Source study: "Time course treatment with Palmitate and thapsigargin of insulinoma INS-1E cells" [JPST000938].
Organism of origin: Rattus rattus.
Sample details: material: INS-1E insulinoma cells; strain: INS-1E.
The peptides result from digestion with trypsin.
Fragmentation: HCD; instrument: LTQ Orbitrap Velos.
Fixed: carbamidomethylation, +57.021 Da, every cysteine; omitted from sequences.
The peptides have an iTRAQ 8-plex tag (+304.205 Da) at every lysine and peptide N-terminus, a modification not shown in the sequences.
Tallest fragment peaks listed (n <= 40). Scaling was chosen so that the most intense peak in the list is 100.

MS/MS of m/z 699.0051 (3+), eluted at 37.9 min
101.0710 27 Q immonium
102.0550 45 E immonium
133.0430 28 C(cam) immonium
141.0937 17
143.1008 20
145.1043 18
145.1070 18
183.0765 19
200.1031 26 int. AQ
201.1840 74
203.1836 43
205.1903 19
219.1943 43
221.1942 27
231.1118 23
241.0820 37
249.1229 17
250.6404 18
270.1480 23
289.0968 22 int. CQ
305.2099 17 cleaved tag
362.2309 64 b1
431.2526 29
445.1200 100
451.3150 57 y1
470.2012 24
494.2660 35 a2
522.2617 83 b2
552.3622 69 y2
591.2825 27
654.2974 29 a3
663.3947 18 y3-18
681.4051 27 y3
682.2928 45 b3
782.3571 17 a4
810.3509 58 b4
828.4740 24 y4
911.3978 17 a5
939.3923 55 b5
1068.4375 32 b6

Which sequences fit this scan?
* GCCQEEAQFETK 0.99

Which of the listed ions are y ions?
y1, y2, y3 and y4.

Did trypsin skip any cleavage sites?
It has none.

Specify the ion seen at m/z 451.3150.
Assignment for m/z 451.3150: y1, i.e. the last residue (K), charge 1+.